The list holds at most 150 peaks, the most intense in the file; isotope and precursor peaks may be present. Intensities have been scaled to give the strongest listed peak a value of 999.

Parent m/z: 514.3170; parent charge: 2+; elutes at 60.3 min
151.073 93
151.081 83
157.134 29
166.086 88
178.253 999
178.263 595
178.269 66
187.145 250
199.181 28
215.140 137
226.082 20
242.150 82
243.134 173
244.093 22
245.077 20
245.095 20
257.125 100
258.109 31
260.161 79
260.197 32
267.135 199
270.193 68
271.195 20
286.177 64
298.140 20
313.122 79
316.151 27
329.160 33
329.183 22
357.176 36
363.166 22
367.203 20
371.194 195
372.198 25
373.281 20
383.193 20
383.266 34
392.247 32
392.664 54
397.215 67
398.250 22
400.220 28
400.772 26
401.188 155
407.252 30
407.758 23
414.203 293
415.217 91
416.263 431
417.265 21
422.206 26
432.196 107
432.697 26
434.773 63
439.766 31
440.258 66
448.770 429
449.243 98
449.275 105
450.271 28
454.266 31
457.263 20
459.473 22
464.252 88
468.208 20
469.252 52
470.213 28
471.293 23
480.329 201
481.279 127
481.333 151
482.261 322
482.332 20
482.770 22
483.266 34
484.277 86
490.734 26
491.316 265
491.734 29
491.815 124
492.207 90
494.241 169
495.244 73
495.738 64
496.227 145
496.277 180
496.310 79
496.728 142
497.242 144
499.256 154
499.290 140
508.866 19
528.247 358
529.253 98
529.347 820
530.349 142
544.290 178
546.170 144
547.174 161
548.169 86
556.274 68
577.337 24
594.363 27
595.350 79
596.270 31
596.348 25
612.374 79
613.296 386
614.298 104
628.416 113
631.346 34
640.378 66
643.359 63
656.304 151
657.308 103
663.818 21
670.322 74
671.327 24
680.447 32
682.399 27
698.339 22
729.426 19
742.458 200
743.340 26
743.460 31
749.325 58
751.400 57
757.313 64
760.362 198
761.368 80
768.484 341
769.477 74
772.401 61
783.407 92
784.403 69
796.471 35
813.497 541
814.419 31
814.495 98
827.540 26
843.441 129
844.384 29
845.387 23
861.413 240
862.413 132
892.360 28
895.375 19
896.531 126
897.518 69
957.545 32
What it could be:
1. TLANVIRQL [99%]
Elemental formula: C45H82N14O13
Precursor error: +0.8 ppm
Share of listed intensity explained: 31%
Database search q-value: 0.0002
Protein match: Actin-binding protein WASF2 (WASF2, Q9Y6W5)
Protein's organism: Homo sapiens
Residues whose order the peaks leave open: T1-L2
Fragment matches: 187.145 (a2) | 215.140 (b2) | 242.150 (y2-H2O) | 243.134 (y2-NH3) | 260.161 (y2) | 286.177 (b3) | 383.193 (b4-NH3) | 398.250 (y3-H2O) | 400.220 (b4) | 407.252 (y7^2) | 416.263 (y3) | 417.265 (y3+i) | 439.766 (b8-H2O^2) | 440.258 (b8-NH3^2) | 448.770 (b8^2) | 449.275 (b8^2+i) | 471.293 (a5) | 481.279 (b5-H2O) | 482.261 (b5-NH3) | 483.266 (b5-NH3+i) | 499.290 (b5) | 529.347 (y4) | 530.349 (y4+i) | 594.363 (b6-H2O) | 595.350 (b6-NH3) | 612.374 (b6) | 628.416 (y5) | 742.458 (y6) | 743.460 (y6+i) | 796.471 (y7-NH3) | 813.497 (y7) | 814.495 (y7+i) | 896.531 (b8)

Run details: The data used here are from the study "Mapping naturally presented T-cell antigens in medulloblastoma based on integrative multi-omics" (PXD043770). Sample: Homo sapiens. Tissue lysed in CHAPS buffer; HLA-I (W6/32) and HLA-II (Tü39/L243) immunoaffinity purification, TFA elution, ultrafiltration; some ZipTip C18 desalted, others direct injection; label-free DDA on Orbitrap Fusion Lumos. Conditions of this sample: material: brain tumor tissue; clinical group: medulloblastoma; extract: HLA class I immunoprecipitation (W6/32). Protease: none. Fragmentation was carried out by CID, with Orbitrap Fusion Lumos as the instrument.